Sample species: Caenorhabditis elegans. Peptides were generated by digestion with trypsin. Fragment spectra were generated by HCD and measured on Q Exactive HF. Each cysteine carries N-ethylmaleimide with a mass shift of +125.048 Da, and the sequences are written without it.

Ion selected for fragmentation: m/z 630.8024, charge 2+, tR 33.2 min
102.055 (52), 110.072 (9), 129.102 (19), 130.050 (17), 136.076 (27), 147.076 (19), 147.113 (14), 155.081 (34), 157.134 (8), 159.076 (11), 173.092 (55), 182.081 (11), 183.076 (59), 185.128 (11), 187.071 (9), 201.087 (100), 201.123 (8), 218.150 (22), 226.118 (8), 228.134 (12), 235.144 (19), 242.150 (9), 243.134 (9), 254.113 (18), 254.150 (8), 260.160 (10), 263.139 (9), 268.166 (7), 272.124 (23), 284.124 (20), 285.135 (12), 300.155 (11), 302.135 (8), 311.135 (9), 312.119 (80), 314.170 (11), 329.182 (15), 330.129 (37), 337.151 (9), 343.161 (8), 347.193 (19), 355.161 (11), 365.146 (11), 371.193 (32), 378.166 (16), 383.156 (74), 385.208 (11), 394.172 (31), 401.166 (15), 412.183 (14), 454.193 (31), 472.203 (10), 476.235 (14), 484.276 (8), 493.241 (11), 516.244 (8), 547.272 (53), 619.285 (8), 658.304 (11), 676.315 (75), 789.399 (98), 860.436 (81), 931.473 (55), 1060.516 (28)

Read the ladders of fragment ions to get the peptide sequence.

The 2+ precursor ion, m/z 630.8024, has neutral mass 1259.590 Da.

y ladder, read from the C-terminal end, beginning with water plus a proton (19.018):
y1 147.113: +128.095 = K
y2 218.150: +71.037 = A
y3 347.193: +129.043 = E
y4 476.235: +129.042 = E
y5 547.272: +71.037 = A
y6 676.315: +129.043 = E
y7 789.399: +113.084 = L/I
y8 860.436: +71.037 = A
y9 931.473: +71.037 = A
y10 1060.516: +129.043 = E
MH+ - last y ion: 200.08 = a mass that would fit A + E

b series, reading in from the N-terminus, initial value a proton (1.007):
b2 201.087: +200.080 = a mass that would fit A + E
b3 330.129: +129.042 = E
b4 401.166: +71.037 = A
b5 472.203: +71.037 = A

Sequence with mass gaps: {200.080}EAALEAEEAK. L = Leu or Ile.

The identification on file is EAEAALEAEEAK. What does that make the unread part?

200.080 = EA (calculated 200.080)
Whole peptide: calculated 1259.588 Da, measured 1259.590.

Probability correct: 0.99
Peak identities: 201.087 [b2], 789.399 [y7], 860.436 [y8], 312.119 [b3-H2O], 676.315 [y6], 383.156 [b4-H2O], 183.076 [b2-H2O], 931.473 [y9], 173.092 [a2], 547.272 [y5], 102.055 [a1], 330.129 [b3], 454.193 [b5-H2O], 1060.516 [y10], 272.124 [internal AEA], 218.150 [y2], 129.102 [y1-H2O], 347.193 [y3], 254.113 [internal AEA-H2O], 401.166 [b4], 329.182 [y3-H2O], 147.113 [y1], 476.235 [y4], 185.128 [internal AL], 658.304 [y6-H2O], 385.208 [internal EAAL], 314.170 [internal ALE], 472.203 [b5], 243.134 [internal LE], 201.123 [y2-NH3], 302.135 [a3], 343.161 [internal AEAA], 157.134 [internal AL-CO]